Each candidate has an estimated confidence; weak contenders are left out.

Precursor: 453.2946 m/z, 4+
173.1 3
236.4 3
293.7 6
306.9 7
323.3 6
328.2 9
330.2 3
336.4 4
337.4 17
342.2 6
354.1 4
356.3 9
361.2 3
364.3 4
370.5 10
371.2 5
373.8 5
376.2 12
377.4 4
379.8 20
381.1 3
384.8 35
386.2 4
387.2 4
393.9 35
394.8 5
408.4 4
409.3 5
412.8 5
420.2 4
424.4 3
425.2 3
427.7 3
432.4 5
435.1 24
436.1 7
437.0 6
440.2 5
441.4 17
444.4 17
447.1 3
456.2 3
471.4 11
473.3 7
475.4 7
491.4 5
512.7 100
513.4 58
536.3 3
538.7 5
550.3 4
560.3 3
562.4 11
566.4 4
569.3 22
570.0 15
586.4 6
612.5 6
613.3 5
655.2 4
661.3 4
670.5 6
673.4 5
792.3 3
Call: LK[TMT6plex]DSILSIVHVK[TMT6plex]
Estimated probability: 99%
Lower-ranked matches: none
Formula: C78[13C]8H150N18[15N]2O21
Calculated mass: 1809.1494 Da
Bond coverage: 8 of 11
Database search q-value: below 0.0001
Organism: Homo sapiens
Residues whose order the peaks leave open: L1-K2, L6-I8
Labelled peaks:
173.1 3 ?
236.4 3 ?
293.7 6 ?
306.9 7 ?
323.3 6 ?
328.2 9 ?
330.2 3 ?
336.4 4 ?
337.4 17 b4++
342.2 6 ?
354.1 4 ?
356.3 9 y4++
361.2 3 ?
364.3 4 ?
370.5 10 ?
371.2 5 ?
373.8 5 ?
376.2 12 y1
377.4 4 y1 isotope
379.8 20 ?
381.1 3 ?
384.8 35 ?
386.2 4 ?
387.2 4 ?
393.9 35 b5++
394.8 5 ?
408.4 4 ?
409.3 5 ?
412.8 5 ?
420.2 4 ?
424.4 3 ?
425.2 3 ?
427.7 3 ?
432.4 5 ?
435.1 24 ?
436.1 7 ?
437.0 6 ?
440.2 5 ?
441.4 17 b6-H2O++ or y10-H2O+++
444.4 17 ?
447.1 3 ?
456.2 3 ?
471.4 11 b2
473.3 7 ?
475.4 7 y2
491.4 5 ?
512.7 100 y7++
513.4 58 ?
536.3 3 ?
538.7 5 ?
550.3 4 ?
560.3 3 ?
562.4 11 ?
566.4 4 ?
569.3 22 y8++ or b3-NH3
570.0 15 ?
586.4 6 b3
612.5 6 y3
613.3 5 ?
655.2 4 ?
661.3 4 ?
670.5 6 ?
673.4 5 b4
792.3 3 ?

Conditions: The sample is from Homo sapiens. The sample: strain: SH-SY5Y; material: cell lysate; extract: streptavidin enrichment of probe-labelled proteins. Enzyme used for proteolysis: trypsin. The spectra come from Orbitrap Fusion Lumos, and fragmentation was by CID. Low-resolution MS/MS; allow 0.5 m/z on fragment masses.